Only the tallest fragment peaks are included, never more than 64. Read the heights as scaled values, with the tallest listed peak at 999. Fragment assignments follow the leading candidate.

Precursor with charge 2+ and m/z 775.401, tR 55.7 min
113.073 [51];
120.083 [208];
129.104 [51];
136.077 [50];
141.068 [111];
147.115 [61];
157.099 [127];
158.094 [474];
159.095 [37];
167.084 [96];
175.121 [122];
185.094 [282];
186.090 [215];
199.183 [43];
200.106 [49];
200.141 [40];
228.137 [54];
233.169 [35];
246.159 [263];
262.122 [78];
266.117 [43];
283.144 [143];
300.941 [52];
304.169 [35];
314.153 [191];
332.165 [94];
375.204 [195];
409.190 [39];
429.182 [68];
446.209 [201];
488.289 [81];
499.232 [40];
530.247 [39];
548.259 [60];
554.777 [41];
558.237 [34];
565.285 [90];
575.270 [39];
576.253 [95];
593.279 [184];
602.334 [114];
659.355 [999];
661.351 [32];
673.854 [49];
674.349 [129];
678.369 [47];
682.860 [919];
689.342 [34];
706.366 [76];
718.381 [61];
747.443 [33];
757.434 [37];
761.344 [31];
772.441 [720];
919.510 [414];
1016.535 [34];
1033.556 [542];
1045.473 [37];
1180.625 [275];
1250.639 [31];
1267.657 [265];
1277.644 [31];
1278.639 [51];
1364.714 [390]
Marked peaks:
659.355  y6
682.860  y12(2+)
772.441  y7
1033.556  y9
158.094  a2
919.510  y8
1364.714  y12
185.094  int. PS
1180.625  y10
1267.657  y11
246.159  y2
186.090  b2
120.083  immonium F
446.209  int. PSFN
375.204  y3
314.153  int. PSF-18
593.279  int. PSFNF
283.144  b3
674.349  y12-17(2+)
157.099  int. PS-28
175.121  y1
602.334  y5
167.084  int. PS-18
332.165  int. PSF
488.289  y4
262.122  int. FN
706.366  int. PSFNFI
718.381  y13(2+)
228.137  int. NI
673.854  y12-18(2+)
266.117  b3-17
200.141  int. NI-28
499.232  b5-18
409.190  int. FNF
1016.535  y9-17
1250.639  y11-17
Hits:
1) NAPSFNFIGNIEAR (prob. 99%)
PTMs: none
Formula: C69H104N20O21
Calculated mass: 1548.7685 Da
Share of listed intensity explained: 86%
Bond coverage: 13 of 13
Measured neutral mass: 1548.787 Da

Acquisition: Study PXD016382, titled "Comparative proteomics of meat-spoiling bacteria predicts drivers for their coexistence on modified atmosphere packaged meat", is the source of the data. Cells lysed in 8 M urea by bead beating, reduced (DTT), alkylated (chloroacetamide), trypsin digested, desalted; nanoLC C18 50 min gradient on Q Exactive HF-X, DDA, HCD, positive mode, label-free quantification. The protease used was trypsin. Peptides were fragmented with HCD and the spectra were recorded on Q Exactive HF-X.